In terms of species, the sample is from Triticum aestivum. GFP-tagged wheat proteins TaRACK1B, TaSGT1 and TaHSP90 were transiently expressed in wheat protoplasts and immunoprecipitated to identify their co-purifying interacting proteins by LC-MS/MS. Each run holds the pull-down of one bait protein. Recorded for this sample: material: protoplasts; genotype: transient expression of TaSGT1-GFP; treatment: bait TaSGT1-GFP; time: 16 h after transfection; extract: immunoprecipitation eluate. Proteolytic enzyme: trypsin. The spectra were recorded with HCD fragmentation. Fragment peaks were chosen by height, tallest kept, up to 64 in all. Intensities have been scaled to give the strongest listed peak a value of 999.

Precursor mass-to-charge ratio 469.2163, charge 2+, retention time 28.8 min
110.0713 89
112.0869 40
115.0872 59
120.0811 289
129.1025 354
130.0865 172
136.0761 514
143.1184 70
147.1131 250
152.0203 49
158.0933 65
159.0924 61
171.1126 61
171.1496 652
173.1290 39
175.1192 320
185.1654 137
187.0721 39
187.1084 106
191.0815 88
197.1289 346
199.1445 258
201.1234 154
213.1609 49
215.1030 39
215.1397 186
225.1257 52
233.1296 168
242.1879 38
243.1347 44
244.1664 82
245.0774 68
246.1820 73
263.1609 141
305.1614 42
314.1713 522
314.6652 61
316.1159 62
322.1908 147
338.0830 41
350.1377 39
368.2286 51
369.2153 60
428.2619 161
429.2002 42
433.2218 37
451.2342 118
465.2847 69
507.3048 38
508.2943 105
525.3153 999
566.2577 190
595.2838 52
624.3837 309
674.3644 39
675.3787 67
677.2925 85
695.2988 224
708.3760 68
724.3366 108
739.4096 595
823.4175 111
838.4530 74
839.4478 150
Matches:
  ELEDEFR (moderate, 70%)
  EIEDEFR (very low, 30%)
Precursor neutral mass: 936.418 Da
Marked peaks, assuming the first: Imm-R-NH3 (112.0869), Imm-F (120.0811), y1-NH3 (158.0933), y1 (175.1192), a2 (215.1397), b2-H2O (225.1257), b2 (243.1347), y2-NH3 (305.1614), y2 (322.1908), y3-H2O (433.2218), y3 (451.2342), y4 (566.2577), y5-H2O (677.2925), y5 (695.2988)
Probable second peptide in the scan: VVDVPPVGR, 2+, precursor 469.28. Ions: b2 (199.1445), b3 (314.1713), y4 (428.2619), y5 (525.3153), y6 (624.3837), y7 (739.4096)